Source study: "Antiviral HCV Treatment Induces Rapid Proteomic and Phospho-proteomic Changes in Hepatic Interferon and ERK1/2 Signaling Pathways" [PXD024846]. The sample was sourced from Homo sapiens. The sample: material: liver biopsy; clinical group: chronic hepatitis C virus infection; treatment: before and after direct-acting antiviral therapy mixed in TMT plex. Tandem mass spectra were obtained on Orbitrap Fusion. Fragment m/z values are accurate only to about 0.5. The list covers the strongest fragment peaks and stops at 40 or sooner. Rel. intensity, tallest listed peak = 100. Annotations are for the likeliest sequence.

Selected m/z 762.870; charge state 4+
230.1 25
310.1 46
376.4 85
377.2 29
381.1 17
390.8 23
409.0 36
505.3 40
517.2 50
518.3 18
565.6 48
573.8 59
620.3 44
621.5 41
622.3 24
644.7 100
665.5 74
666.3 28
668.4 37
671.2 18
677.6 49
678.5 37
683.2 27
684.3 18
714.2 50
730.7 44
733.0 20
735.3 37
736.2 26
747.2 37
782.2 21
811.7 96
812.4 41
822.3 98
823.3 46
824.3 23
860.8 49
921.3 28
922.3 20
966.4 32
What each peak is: 376.4 -> y1 | 377.2 -> y1 isotope | 505.3 -> y2 | 517.2 -> b3 | 518.3 -> b3 isotope | 573.8 -> b13+++ or b14-H3PO4+++ | 620.3 -> y3 | 671.2 -> b10++ or b16-H2O+++ | 683.2 -> b5-H3PO4 | 735.3 -> y4 | 822.3 -> y5 | 823.3 -> y5 isotope | 860.8 -> b13++ | 921.3 -> y6 | 922.3 -> y6 isotope | 966.4 -> b16-H3PO4++
Call: [TMT6plex]-TGEPS[Phospho]PPHDILHEPPDVVSDDEK[TMT6plex], probability 98%
Chemical formula: C124[13C]8H205N30[15N]2O48P
Protein: RalA-binding protein 1 (RALBP1, Q15311)
Location: 44-66
Taxon: Homo sapiens
Order not fixed by the main ion series: T1-E3, P4-E13, P14-V17